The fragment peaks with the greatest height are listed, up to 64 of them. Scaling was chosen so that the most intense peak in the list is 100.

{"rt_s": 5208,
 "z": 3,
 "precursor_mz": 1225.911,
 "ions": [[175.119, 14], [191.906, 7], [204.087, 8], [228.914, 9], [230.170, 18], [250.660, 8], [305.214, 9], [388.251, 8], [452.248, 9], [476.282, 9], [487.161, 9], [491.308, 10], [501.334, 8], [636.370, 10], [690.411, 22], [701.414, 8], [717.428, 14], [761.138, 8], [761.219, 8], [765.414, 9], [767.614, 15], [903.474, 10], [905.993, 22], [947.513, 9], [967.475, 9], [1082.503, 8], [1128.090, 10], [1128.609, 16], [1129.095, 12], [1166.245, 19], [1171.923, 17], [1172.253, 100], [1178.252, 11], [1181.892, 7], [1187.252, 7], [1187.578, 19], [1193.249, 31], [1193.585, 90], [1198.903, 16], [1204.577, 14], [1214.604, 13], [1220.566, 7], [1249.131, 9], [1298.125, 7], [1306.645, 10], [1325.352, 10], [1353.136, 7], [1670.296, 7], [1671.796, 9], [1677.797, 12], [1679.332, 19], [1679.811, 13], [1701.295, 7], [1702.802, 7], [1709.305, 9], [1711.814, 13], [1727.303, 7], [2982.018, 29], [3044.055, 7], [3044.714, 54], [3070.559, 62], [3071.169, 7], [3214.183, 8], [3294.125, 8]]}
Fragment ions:
- 175.119: y1
- 476.282: y4
- 717.428: y6
- 947.513: y8
- 690.411: y9++
- 905.993: y13++
- 1128.090: y17++
- 452.248: b1
- 636.370: b3
- 765.414: b4
- 967.475: b6
- 1082.503: b7
- 501.334: b2-CH4SO
- 701.414: b4-CH4SO
- 903.474: b6-CH4SO
- 1193.249: p-H3PO4+++
- 1204.577: p-CH4SO+++
- 305.214: cleaved tag
- 1193.585: p-H3PO4+++ isotope
Proposed peptides:
  [TMTpro]-M[Oxidation]LAESDDS[Phospho]GDEESVSQTDK[TMTpro]TELQSTLR, probability 85%
Molecular formula: C134[13C]14H246N35[15N]4O64PS; Monoisotopic mass: 3674.7003 Da; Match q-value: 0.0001

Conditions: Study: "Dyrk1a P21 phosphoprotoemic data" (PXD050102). The material is from Mus musculus. Recorded for this sample: material: whole brain; time: postnatal day 21; extract: phosphopeptide immunoaffinity enrichment. Peptides were produced with trypsin as the protease. Instrument: Orbitrap Fusion; fragmentation: HCD.